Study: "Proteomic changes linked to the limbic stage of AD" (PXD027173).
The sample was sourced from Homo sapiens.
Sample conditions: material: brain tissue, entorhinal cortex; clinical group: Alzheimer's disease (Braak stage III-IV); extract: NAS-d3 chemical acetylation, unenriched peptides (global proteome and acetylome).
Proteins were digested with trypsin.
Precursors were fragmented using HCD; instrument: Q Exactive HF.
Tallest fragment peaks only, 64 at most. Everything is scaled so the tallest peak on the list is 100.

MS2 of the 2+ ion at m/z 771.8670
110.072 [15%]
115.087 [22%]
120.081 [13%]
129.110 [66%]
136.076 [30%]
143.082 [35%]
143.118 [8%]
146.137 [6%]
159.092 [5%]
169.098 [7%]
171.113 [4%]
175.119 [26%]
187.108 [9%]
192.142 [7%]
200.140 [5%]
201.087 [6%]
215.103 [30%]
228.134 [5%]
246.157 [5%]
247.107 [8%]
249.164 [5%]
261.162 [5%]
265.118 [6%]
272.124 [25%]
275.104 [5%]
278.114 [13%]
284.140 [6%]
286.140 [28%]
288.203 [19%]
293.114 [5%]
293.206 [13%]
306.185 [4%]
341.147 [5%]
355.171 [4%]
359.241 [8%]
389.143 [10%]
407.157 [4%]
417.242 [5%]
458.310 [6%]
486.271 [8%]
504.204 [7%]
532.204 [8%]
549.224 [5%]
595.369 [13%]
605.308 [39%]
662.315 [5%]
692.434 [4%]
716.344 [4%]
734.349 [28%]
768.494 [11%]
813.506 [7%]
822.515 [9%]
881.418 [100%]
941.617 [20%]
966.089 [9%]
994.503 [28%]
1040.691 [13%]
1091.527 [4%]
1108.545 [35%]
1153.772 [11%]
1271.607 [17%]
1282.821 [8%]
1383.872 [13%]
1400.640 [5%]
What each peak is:
ion	m/z
y1 +R	175.119
y2 +L	288.203
y3 +E	417.242
y5 +GM	605.308
y6 +E	734.349
y7 +F	881.418
y8 +I	994.503
y9 +N	1108.545
y10 +Y	1271.607
y11 +E	1400.640
b2 +AA	143.082
b3 +E	272.124
b5 +YN	549.224
b6 +I	662.315
y6-H2O	716.344
y9-NH3	1091.527
b5-NH3	532.204
a2	115.087
internal NI-CO	200.140
internal AE	201.087
internal NI	228.134
internal IF	261.162
internal EY-CO	265.118
internal EY-H2O	275.104
internal YN	278.114
internal EY	293.114
internal EYN-H2O	389.143
internal EYN	407.157
imm(F)	120.081
imm(Y)	136.076
Rank 1: AAEYNIFEGMELR (almost certain)
Modifications: none; Chemical formula: C68H103N17O22S; Calculated mass: 1541.7184 Da; Error: +0.7 ppm; Explained intensity: 57%; Bond coverage: 10 of 12; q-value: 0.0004; Source protein: Dihydropyrimidinase-related protein 3 (DPYSL3, Q14195); Protein's organism: Homo sapiens; Measured neutral mass: 1541.719 Da; Order not fixed by the main ion series: G9-M10